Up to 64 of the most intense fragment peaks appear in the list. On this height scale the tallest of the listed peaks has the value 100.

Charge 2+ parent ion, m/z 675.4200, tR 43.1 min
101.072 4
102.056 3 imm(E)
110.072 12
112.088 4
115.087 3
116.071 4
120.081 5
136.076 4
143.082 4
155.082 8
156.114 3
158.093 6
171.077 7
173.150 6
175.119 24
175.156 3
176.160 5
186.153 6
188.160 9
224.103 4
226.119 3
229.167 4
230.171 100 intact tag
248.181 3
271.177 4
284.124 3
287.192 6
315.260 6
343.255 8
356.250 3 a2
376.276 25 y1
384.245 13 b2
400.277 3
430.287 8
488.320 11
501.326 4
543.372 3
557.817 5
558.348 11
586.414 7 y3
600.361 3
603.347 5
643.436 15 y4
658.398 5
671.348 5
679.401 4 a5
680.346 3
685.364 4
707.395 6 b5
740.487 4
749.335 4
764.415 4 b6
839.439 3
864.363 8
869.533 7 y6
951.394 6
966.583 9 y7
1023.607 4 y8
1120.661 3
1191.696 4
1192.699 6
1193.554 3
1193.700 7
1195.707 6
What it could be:
* (tmt)-PGPPEGPLK(tmt) - 90%
Error: +9.9 ppm
Share of listed intensity explained: 42%
Backbone bonds with an ion: 6 of 8
Order not shown by the fragments: P4-E5, P7-L8

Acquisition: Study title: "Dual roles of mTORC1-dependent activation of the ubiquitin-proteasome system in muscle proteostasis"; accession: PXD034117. Sampled organism(s): Mus musculus. Proteins were subjected to digestion with trypsin. The instrument in this experiment was Q Exactive HF.